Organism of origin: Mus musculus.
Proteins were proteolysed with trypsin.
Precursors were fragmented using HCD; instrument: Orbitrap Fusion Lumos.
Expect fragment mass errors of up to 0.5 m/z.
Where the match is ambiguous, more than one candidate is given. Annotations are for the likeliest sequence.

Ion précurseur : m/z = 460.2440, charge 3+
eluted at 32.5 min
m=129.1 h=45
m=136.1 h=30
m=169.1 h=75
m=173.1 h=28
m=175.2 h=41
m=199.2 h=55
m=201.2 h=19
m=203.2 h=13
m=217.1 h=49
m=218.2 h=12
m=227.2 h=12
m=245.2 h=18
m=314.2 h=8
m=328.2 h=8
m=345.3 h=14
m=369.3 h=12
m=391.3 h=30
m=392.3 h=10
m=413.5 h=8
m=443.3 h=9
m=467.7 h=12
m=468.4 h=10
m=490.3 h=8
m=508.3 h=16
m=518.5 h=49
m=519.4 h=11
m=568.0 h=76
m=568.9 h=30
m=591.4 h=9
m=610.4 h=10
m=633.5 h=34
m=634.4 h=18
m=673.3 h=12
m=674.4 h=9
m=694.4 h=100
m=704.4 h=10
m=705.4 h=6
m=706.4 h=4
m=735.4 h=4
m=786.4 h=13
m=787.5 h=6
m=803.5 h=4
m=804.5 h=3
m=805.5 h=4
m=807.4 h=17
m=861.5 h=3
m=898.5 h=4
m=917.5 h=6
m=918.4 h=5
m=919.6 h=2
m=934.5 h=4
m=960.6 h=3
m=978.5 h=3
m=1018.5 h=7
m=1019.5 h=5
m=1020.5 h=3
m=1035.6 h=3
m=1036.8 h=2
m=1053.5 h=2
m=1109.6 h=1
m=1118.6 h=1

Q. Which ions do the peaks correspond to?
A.
* 568.0 = y9(2+)
* 217.1 = a2
* 518.5 = y8(2+)
* 175.2 = y1
* 633.5 = y10(2+)
* 245.2 = b2
* 345.3 = b6(2+)
* 786.4 = y6-NH3
* 467.7 = y7(2+)
* 227.2 = b2-H2O
* 673.3 = y5-NH3
* 443.3 = y3-NH3
* 1018.5 = y8-NH3
* 917.5 = y7-NH3
* 787.5 = y6-NH3 isotope
* 1019.5 = y8-NH3 isotope
* 803.5 = y6
* 934.5 = y7
* 1035.6 = y8

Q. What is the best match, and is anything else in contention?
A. {"LMVTMLTERER": "99%"}